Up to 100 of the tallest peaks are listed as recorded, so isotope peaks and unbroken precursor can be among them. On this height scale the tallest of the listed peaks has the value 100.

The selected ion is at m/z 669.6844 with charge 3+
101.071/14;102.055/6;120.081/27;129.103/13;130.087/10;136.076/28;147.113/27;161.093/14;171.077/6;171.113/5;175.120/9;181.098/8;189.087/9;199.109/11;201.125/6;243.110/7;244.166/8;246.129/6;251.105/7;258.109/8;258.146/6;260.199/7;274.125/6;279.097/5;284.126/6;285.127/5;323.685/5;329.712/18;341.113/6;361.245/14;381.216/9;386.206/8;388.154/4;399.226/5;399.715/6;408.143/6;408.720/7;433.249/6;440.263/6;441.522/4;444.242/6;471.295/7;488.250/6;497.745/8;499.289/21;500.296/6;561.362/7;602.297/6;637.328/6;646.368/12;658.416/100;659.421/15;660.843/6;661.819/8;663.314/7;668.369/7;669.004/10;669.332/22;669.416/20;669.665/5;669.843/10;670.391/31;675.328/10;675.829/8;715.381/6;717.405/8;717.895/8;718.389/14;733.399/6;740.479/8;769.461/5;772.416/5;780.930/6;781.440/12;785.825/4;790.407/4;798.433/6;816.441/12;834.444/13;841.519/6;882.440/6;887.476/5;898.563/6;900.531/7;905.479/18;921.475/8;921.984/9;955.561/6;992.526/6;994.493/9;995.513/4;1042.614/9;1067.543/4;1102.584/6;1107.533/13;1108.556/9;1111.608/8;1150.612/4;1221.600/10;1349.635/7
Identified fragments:
- y1, 147.11
- y2, 260.20
- y3, 361.25
- y5, 561.36
- y6, 658.42
- y6++, 329.71
- y8, 900.53
- y10, 1102.58
- b1, 171.11
- b2, 258.15
- b3, 386.21
- b4, 499.29
- b5, 646.37
- b5++, 323.69
- b6, 733.40
- b7, 834.44
- b8, 905.48
- b9, 992.53
- b10, 1107.53
- b11, 1221.60
- b12, 1349.64
- b12++, 675.33
- y1-H2O, 129.10
- y1-NH3, 130.09
- y7-NH3, 769.46
- b6-H2O, 715.38
- b7-H2O, 816.44
- b7-H2O++, 408.72
- b8-H2O, 887.48
- b8-H2O++, 444.24
- b9-NH3++, 488.25
- b11-H2O++, 602.30
- b17-H2O++, 921.98
- a4, 471.30
- ST-CO internal, 161.09
- ST-H2O internal, 171.08
- PT-H2O internal, 181.10
- ST internal, 189.09
- PT internal, 199.11
- TV internal, 201.13
- NQ internal, 243.11
- PTVT internal, 399.23
- immonium Q, 101.07
- immonium F, 120.08
- b4 isotope, 500.30
- y6 isotope, 659.42
- b12++ isotope, 675.83
Matches: {"[+42.0106]-KSQIFSTASDNQPTVTIK": "99%"}
Molecular formula: C87H143N23O31
From protein: Endoplasmic reticulum chaperone BiP (HSPA5, P11021)
Protein positions: 447-464
Residues whose order the peaks leave open: T14-V15

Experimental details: Sample origin: Homo sapiens. Digestion: trypsin. Precursors were fragmented using HCD.